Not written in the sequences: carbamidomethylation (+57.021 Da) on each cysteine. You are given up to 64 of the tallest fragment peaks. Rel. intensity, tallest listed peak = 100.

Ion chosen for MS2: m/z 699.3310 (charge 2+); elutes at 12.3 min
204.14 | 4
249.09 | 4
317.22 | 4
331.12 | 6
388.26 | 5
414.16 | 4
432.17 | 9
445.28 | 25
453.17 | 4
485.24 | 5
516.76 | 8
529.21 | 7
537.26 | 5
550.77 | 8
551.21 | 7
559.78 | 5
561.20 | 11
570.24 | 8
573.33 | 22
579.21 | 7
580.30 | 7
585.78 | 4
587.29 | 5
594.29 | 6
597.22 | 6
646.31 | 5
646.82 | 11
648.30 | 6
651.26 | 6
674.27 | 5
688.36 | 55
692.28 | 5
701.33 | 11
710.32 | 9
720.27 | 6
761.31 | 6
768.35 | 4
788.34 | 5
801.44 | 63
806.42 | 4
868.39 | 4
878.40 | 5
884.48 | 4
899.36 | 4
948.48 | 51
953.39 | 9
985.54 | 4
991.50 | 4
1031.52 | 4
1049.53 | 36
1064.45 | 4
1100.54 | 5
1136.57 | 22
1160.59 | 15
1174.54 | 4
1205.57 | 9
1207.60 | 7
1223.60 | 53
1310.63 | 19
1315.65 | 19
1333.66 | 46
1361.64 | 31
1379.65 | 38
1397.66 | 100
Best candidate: SSSSTM[+15.9949]LDGAGALGK 99%
Formula: C55H96N16O24S | Matched intensity: 61% | Precursor neutral mass: 1396.647 Da | Order not shown by the fragments: G9-A10, G14-K15
Peak annotations:
204.14 | 4 (y2)
249.09 | 4 (none)
317.22 | 4 (y3)
331.12 | 6 (b4-H2O)
388.26 | 5 (y4)
414.16 | 4 (none)
432.17 | 9 (b5-H2O)
445.28 | 25 (y5)
453.17 | 4 (none)
485.24 | 5 (none)
516.76 | 8 (y11-NH3++)
529.21 | 7 (none)
537.26 | 5 (none)
550.77 | 8 (none)
551.21 | 7 (none)
559.78 | 5 (y12-H2O++)
561.20 | 11 (none)
570.24 | 8 (none)
573.33 | 22 (y7)
579.21 | 7 (b6-H2O)
580.30 | 7 (none)
585.78 | 4 (none)
587.29 | 5 (none)
594.29 | 6 (none)
597.22 | 6 (b6)
646.31 | 5 (none)
646.82 | 11 (y14-H2O++)
648.30 | 6 (none)
651.26 | 6 (none)
674.27 | 5 (none)
688.36 | 55 (y8)
692.28 | 5 (b7-H2O)
701.33 | 11 (none)
710.32 | 9 (none)
720.27 | 6 (none)
761.31 | 6 (none)
768.35 | 4 (none)
788.34 | 5 (none)
801.44 | 63 (y9)
806.42 | 4 (none)
868.39 | 4 (none)
878.40 | 5 (none)
884.48 | 4 (none)
899.36 | 4 (none)
948.48 | 51 (y10)
953.39 | 9 (b10)
985.54 | 4 (y11-CH4SO)
991.50 | 4 (none)
1031.52 | 4 (y11-H2O)
1049.53 | 36 (y11)
1064.45 | 4 (none)
1100.54 | 5 (none)
1136.57 | 22 (y12)
1160.59 | 15 (none)
1174.54 | 4 (none)
1205.57 | 9 (y13-H2O)
1207.60 | 7 (none)
1223.60 | 53 (y13)
1310.63 | 19 (y14)
1315.65 | 19 (none)
1333.66 | 46 (none)
1361.64 | 31 (none)
1379.65 | 38 (none)
1397.66 | 100 (precursor)

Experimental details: The sample derives from Mus musculus. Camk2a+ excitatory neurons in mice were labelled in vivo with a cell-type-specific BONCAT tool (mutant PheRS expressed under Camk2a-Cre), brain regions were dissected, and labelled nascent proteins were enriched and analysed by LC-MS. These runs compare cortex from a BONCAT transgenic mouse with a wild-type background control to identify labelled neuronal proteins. Experimental condition: extract: BONCAT-labelled protein enrichment (DBCO beads). Digested with trypsin. Instrument used: timsTOF Pro.